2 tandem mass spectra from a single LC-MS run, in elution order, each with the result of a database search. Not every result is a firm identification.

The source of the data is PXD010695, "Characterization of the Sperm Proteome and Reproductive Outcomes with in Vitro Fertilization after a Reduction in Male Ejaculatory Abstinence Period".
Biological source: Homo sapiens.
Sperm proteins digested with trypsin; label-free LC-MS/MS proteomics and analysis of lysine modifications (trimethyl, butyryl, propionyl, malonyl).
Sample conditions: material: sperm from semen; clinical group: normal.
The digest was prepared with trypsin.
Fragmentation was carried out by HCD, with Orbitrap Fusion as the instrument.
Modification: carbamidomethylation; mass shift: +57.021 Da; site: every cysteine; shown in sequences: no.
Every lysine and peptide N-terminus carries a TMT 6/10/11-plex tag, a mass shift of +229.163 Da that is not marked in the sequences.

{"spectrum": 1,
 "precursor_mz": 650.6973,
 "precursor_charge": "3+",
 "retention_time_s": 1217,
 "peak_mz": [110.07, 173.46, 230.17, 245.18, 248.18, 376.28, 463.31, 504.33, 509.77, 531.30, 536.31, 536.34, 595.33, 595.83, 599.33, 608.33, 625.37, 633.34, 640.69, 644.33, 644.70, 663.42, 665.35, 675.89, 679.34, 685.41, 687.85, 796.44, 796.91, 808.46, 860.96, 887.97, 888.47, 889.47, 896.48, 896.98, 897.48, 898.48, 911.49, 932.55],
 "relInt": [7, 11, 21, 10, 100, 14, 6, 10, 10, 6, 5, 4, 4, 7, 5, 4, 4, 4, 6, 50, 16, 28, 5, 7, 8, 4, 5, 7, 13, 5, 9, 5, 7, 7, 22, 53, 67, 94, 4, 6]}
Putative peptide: no confident match

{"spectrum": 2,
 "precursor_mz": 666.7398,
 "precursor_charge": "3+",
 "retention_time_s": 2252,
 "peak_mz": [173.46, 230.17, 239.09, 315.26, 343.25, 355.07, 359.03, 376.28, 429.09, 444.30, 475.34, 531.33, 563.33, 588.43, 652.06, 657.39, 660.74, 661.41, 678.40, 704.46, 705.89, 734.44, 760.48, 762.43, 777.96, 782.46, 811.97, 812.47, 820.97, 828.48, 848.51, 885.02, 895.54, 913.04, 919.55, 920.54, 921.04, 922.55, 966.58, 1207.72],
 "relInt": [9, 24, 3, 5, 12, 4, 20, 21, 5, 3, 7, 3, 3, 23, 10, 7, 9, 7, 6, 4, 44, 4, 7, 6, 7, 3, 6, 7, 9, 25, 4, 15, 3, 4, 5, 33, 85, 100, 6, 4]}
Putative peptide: LTSFIGAIAIGDLVK, carrying a sodium ion in place of a proton (+21.982 Da) at an undetermined site
Estimated probability: 0.90
Protein match: T-complex protein 1 subunit beta (CCT2, P78371); Species: Homo sapiens
Peak annotations:
ion	m/z
y14^2	828.48
tag ion	230.17
y3	588.43
y1	376.28
b1	343.25
parent-18^3	660.74
y13^2	777.96
y2	475.34
b4	678.40
y7	966.58
b7	919.55
a1	315.26
y10	1207.72
y12^2	734.44
b6	848.51
y5	782.46
b2	444.30
b3	531.33
y6	895.54